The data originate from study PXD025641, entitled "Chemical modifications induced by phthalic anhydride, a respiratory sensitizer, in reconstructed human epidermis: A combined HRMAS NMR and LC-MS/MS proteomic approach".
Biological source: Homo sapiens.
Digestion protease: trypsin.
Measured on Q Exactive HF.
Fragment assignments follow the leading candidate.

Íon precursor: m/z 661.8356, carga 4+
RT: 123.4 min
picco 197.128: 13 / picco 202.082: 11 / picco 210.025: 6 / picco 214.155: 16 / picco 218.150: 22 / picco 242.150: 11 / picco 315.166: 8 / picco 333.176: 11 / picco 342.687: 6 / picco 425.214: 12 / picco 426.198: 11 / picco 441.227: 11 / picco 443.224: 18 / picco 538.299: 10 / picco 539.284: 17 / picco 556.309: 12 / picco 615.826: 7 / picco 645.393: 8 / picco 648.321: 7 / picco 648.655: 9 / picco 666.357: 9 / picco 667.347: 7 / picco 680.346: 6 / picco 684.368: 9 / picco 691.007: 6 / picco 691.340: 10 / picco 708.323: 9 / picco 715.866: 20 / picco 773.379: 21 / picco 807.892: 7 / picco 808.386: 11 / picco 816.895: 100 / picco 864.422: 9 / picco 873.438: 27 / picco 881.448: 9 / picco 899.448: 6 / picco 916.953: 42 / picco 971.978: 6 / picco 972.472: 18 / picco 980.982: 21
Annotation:
202.082: SN internal
214.155: a2
218.150: y2
242.150: b2
315.166: y3-H2O
333.176: y3
425.214: b4-H2O
426.198: b4-NH3
443.224: b4
538.299: b5-H2O
539.284: b5-NH3
556.309: b5
615.826: y11++
645.393: y6
666.357: b6-H2O
667.347: b6-NH3
680.346: y12++
684.368: b6
715.866: y13++
773.379: y14++
807.892: y15-H2O++
808.386: y15-NH3++
816.895: y15++
873.438: y16++
881.448: b8-H2O
916.953: y17++
971.978: y18-H2O++
972.472: y18-NH3++
980.982: y18++
ID: QISNLQQSISDAEQRGEN(deam)ALKDAK
Certainty: 80%
Alternative assignments: QISNLQQSISDAEQ(deam)RGENALKDAK (prob. 10%); QISNLQQSISDAEQR(cit)GENALKDAK (prob. 5%)
The site of the modification is ambiguous.
Protein: Keratin, type II cytoskeletal 1 (KRT1, P04264)
Position in protein: 418-441